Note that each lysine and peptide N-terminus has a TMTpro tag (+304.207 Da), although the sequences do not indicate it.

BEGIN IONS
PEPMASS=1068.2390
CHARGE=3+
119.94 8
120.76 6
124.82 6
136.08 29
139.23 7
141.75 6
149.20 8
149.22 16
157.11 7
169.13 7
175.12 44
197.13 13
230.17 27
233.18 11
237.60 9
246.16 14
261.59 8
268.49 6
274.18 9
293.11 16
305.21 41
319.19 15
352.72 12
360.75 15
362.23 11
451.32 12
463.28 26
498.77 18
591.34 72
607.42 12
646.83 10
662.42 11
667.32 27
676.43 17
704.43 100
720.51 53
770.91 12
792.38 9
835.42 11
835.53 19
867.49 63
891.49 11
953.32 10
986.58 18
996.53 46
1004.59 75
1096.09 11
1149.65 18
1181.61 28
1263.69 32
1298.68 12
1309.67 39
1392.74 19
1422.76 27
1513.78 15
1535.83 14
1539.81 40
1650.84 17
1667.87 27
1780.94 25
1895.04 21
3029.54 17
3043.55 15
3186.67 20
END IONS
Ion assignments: {"175.12": "y1 +R", "607.42": "y2 +K", "720.51": "y3 +L", "360.75": "y3 2+", "835.53": "y4 +D", "1149.65": "y7 +NAE", "1263.69": "y8 +N", "1392.74": "y9 +E", "1539.81": "y10 +F", "1667.87": "y11 +Q", "1780.94": "y12 +L", "362.23": "b1 +G", "463.28": "b2 +T", "591.34": "b3 +Q", "704.43": "b4 +L", "867.49": "b5 +Y", "996.53": "b6 +E", "1181.61": "b8 +AN", "1309.67": "b9 +Q", "1422.76": "b10 +L", "1535.83": "b11 +L", "157.11": "y1-H2O", "1650.84": "y11-NH3", "676.43": "a4", "293.11": "int(YE)", "136.08": "imm. Y", "305.21": "intact tag"}
Putative peptide: GTQLYEANQLLQFENNAEDLKR
Probability correct: 0.99
Modifications: only the fixed ones; Molecular formula: C128[13C]14H226N34[15N]4O45; Calculated mass: 3201.6915 Da; Precursor error: +1.1 ppm; Backbone bonds with an ion: 18 of 21; Protein: Spectrin alpha chain, erythrocytic 1 (Spta1, P08032); Position in protein: 678-699; Protein's organism: Mus musculus; Residues whose order the peaks leave open: A7-N8, N16-E18

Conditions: Sample from Mus musculus. Sample details: strain: C57BL/6J; genotype: wild type; mixed in run: ages 6, 15, 24 and 30 months. Digestion: trypsin. Mass spectrometer used: Orbitrap Fusion Lumos.